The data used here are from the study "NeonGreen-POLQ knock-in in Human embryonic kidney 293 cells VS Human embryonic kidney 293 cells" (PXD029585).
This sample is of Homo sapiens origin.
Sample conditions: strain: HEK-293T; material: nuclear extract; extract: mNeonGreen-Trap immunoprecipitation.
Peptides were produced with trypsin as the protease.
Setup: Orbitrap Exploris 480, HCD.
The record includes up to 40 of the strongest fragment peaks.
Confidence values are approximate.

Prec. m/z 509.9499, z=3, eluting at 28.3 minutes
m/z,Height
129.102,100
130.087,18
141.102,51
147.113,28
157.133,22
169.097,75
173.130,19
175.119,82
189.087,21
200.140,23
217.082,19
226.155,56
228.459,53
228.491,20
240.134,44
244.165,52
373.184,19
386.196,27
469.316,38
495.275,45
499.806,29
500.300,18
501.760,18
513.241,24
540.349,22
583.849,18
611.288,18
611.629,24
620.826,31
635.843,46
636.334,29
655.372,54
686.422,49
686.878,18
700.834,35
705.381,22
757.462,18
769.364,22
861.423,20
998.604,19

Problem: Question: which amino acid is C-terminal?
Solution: Arginine, symbol R.

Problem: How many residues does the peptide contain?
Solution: Peptide length = 13 residues.

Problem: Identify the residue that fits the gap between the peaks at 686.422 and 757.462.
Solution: Difference 71.040, in line with alanine (A) (residue mass 71.037).

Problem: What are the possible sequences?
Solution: TRDQNRAPSLTLR [confident, 99%]

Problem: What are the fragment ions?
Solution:
175.119,y1
373.184,b3
386.196,b6++
620.826,b11++
635.843,y11++
686.422,y6
705.381,y12-NH3++
757.462,y7

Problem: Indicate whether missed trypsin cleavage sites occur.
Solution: After R2 and R6; 2 in total.